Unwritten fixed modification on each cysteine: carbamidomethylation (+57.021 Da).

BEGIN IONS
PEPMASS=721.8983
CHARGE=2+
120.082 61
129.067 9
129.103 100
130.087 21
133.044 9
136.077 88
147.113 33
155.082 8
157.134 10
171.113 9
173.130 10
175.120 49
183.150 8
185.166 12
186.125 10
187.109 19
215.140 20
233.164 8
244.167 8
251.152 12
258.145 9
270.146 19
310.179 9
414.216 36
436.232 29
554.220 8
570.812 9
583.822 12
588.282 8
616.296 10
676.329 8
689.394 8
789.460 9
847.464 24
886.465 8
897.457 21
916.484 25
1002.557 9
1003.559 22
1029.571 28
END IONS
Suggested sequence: LYHLEVALGHYK
Conf.: very likely
Error: +7.1 ppm
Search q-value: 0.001
Residues the ladder does not order: L1-Y2, E5-H10
Peaks accounted for: 129.10 [y_1-H2O], 130.09 [y_1-NH3], 136.08 [imm(Y)], 147.11 [y_1], 310.18 [y_2], 414.22 [b_3], 583.82 [y_10++], 916.48 [y_8], 1029.57 [y_9]

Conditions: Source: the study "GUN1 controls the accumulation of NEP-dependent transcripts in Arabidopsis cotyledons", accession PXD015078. Sample organism: Arabidopsis thaliana. Sample details: strain: Col-0; genotype: wild type; material: seedlings (cotyledons); treatment: lincomycin; time: 6 days after sowing; extract: soluble protein fraction. Peptides were generated by digestion with trypsin. Which instrument? Q Exactive.